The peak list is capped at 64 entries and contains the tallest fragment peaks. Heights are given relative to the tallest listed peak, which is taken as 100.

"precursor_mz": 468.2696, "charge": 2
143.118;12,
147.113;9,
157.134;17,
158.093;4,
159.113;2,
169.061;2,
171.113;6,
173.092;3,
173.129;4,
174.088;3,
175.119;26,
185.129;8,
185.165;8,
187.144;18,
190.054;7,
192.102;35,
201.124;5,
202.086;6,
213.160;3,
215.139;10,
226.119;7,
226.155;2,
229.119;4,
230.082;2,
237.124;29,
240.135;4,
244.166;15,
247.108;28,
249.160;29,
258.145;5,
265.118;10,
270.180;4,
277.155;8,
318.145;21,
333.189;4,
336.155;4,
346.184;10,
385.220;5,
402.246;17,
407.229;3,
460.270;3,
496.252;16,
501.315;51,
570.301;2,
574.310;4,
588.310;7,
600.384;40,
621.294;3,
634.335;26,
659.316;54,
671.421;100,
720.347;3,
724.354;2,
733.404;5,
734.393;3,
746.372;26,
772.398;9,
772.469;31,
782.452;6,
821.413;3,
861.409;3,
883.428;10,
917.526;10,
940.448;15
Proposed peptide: YTAVVLNR [99%]
Precursor error: +1.1 ppm; Matched intensity: 48%; Protein: Endoribonuclease Dicer (Dicer1, Q8R418); Protein positions: 452-459; Species: Mus musculus; Precursor neutral mass: 934.525 Da; Stretches of unproven order: L6-N7
Fragment ions:
- internal AV-CO, 143.118
- y1-NH3, 158.093
- internal AV, 171.113
- internal TA, 173.092
- y1, 175.119
- internal VL-CO, 185.165
- internal VL, 213.160
- a2, 237.124
- b2-H2O, 247.108
- b2, 265.118
- internal AVV, 270.180
- b3-H2O, 318.145
- b3, 336.155
- y3-NH3, 385.220
- y3, 402.246
- y4, 501.315
- y5, 600.384
- y6, 671.421
- y7, 772.469

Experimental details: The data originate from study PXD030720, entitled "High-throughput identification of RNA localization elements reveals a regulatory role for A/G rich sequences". Sample source (organism): Mus musculus. Desthiobiotinylated in vitro transcribed RNA probes on streptavidin beads incubated with differentiated CAD or N2a cell lysate; eluates TCA-precipitated, microwave-assisted trypsin digestion; nanoAcquity UPLC with Q Exactive, HCD; MaxQuant label-free. Proteins were cut into peptides with trypsin. Spectra from Q Exactive HF. These are deconvoluted peaks, so an ion of higher charge, the precursor included, can appear at its 1+ m/z.